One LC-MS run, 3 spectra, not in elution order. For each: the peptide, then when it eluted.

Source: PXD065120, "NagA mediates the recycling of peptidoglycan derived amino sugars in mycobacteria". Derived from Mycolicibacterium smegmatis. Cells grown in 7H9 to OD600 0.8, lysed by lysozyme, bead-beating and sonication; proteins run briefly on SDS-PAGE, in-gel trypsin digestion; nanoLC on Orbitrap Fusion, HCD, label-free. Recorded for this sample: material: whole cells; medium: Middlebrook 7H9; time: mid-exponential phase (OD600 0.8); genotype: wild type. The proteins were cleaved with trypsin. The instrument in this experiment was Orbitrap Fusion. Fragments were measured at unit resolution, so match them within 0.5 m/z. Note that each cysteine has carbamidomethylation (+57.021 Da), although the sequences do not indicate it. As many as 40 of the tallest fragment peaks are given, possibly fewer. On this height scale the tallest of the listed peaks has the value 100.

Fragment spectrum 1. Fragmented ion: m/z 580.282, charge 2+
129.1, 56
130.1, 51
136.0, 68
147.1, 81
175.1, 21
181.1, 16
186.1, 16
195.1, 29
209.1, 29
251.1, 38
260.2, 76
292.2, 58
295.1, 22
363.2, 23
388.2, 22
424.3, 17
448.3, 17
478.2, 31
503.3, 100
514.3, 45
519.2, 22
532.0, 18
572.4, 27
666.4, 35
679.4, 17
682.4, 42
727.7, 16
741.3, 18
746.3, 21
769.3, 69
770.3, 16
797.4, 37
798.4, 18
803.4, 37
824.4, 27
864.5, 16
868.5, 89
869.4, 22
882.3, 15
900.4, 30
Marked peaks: 129.1 is y1-H2O; 136.0 is immonium Y; 147.1 is y1; 260.2 is y2; 292.2 is b3; 363.2 is b4; 448.3 is y4; 478.2 is b5; 503.3 is y9++; 519.2 is y5; 532.0 is y10++; 682.4 is y6; 769.3 is b8; 770.3 is b8 isotope; 797.4 is y7; 798.4 is y7 isotope; 868.5 is y8; 869.4 is y8 isotope; 882.3 is b9-H2O; 900.4 is b9
Proposed sequence: PGHADYAGMLK
Probability: 99%
Retention time: 30.6 min

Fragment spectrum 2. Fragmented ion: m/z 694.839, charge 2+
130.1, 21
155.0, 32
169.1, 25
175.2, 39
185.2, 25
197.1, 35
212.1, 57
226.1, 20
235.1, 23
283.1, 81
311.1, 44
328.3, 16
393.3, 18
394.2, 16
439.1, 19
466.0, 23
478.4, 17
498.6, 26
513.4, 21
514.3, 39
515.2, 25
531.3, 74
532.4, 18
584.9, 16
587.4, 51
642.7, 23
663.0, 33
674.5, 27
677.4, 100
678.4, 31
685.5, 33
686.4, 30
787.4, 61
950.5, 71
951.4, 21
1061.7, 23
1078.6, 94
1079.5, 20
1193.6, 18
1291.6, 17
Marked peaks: 155.0 is b2; 175.2 is y1; 212.1 is b3; 283.1 is a4; 311.1 is b4; 393.3 is y3; 439.1 is b5; 513.4 is y4-NH3; 587.4 is y5; 685.5 is prec-H2O++; 787.4 is y7; 950.5 is y8; 951.4 is y8 isotope; 1061.7 is y9-NH3; 1078.6 is y9; 1079.5 is y9 isotope; 1291.6 is y12
Proposed sequence: PGGVQYAEGHAFR
Probability: 99%
Retention time: 30.4 min

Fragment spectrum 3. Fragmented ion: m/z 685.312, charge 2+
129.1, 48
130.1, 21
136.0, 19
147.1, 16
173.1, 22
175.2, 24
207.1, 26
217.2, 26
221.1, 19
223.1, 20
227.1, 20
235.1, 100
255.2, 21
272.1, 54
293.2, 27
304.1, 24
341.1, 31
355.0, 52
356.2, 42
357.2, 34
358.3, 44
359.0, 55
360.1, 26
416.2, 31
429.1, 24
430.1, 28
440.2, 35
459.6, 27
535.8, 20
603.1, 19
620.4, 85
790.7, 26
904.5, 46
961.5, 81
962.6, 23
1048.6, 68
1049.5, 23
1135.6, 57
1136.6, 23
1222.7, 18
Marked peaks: 175.2 is y1; 207.1 is a2; 217.2 is b2-H2O; 235.1 is b2; 255.2 is y2-NH3; 272.1 is y2; 304.1 is b3-H2O; 359.0 is y3; 416.2 is y4; 620.4 is y6; 904.5 is y10; 961.5 is y11; 962.6 is y11 isotope; 1048.6 is y12; 1049.5 is y12 isotope; 1135.6 is y13; 1136.6 is y13 isotope; 1222.7 is y14
Proposed sequence: M[Oxidation]SSSGGGGIGFGSPR
Probability: 99%
Retention time: 32.6 min